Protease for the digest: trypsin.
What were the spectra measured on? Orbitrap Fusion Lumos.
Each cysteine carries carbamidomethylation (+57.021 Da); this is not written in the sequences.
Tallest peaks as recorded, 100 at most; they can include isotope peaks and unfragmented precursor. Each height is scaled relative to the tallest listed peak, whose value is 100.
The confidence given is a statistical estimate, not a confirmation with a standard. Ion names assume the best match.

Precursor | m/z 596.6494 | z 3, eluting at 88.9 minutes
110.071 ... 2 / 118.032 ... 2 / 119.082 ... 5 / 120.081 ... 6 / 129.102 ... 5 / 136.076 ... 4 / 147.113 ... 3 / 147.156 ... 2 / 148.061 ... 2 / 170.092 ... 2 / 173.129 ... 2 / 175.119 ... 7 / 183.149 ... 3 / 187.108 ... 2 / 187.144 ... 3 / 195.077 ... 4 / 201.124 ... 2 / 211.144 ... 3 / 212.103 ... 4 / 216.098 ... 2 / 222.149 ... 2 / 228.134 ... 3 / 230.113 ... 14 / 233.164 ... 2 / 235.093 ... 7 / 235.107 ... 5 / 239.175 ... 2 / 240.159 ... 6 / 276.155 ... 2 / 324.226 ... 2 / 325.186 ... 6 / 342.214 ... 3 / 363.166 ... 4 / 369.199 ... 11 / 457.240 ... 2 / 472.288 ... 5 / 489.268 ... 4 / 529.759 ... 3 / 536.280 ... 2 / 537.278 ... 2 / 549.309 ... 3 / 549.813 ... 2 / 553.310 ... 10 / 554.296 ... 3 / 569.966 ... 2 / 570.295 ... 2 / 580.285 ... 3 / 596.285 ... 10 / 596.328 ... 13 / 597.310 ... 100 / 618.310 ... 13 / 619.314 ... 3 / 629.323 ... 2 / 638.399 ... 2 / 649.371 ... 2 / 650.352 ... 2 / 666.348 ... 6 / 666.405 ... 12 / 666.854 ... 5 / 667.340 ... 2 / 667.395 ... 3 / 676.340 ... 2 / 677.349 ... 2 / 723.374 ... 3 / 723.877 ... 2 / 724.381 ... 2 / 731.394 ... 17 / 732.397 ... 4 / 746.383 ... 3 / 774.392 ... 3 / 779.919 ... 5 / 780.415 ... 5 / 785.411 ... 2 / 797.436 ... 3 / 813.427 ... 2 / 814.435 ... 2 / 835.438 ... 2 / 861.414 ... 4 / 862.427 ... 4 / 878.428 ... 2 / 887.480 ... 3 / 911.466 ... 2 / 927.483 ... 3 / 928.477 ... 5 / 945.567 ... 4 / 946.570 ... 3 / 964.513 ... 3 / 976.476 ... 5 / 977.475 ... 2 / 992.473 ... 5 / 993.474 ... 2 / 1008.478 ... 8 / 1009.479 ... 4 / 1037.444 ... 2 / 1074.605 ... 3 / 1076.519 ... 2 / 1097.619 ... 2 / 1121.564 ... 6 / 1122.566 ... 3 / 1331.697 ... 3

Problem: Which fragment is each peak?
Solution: 148.061 = y1 +E; 235.093 = y2 +S; 746.383 = y6; 861.414 = y7 +D; 1008.478 = y8 +F; 1121.564 = y9 +L; 1331.697 = y11 +PL; 666.348 = y11++; 723.374 = y12++ +N; 779.919 = y13++ +I; 230.113 = b2 +TQ; 457.240 = b4 +IN; 554.296 = b5 +P; 835.438 = y14-NH3++; 212.103 = b2-H2O; 325.186 = b3-H2O; 536.280 = b5-H2O; 649.371 = b6-H2O; 650.352 = b6-NH3; 324.226 = int. PLL; 489.268 = int. LLFD; 110.071 = Imm-H; 120.081 = Imm-F; 666.854 = y11++ M+1; 723.877 = y12++ M+1; 724.381 = y12++ M+2; 780.415 = y13++ M+1; 1009.479 = y8 M+1; 1122.566 = y9 M+1

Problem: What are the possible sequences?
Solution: TQINPLLFDKHFVSE
P(correct): 0.99

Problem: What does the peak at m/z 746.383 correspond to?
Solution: m/z 746.383 is y6: the last 6 residues (KHFVSE), charge 1+.

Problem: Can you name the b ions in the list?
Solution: b2, b4 and b5.

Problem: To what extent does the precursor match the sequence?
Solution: The theoretical value, m/z 596.6491, yields a relative error of +0.6 ppm.